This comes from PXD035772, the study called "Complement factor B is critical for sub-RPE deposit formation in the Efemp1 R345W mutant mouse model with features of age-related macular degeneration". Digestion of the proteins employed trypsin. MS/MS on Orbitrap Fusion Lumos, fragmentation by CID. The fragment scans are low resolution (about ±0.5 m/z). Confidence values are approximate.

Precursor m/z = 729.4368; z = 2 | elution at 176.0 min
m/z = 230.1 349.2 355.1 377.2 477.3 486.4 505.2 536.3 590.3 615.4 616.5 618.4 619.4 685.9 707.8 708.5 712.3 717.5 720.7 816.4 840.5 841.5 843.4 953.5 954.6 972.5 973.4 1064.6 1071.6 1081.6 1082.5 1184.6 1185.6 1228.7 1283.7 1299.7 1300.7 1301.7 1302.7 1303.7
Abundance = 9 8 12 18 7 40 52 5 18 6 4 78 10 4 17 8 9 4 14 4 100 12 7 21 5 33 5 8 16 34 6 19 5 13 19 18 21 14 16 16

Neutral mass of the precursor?
The expression (m/z − 1.00728) × 2 evaluates to 1456.859 Da.

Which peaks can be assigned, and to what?
a1 at 349.2 | b1 at 377.2 | y4 at 486.4 | b2 at 505.2 | a3 at 590.3 | y5 at 615.4 | b3 at 618.4 | b3 13C at 619.4 | precursor-H2O^2 at 720.7 | y7 at 840.5 | y7 13C at 841.5 | b5 at 843.4 | y8 at 953.5 | b6 at 972.5 | b6 13C at 973.4 | y9-NH3 at 1064.6 | b7 at 1071.6 | y9 at 1081.6 | y9 13C at 1082.5 | b8 at 1184.6 | b8 13C at 1185.6 | b9 at 1283.7

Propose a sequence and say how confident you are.
(+229.16)-FQIPQEVLVR
Estimated probability: 0.99

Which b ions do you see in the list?
b1, b2, b3, b5, b6, b7, b8 and b9.

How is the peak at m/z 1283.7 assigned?
The ion b9 accounts for m/z 1283.7: the first 9 residues (FQIPQEVLV), charge 1+.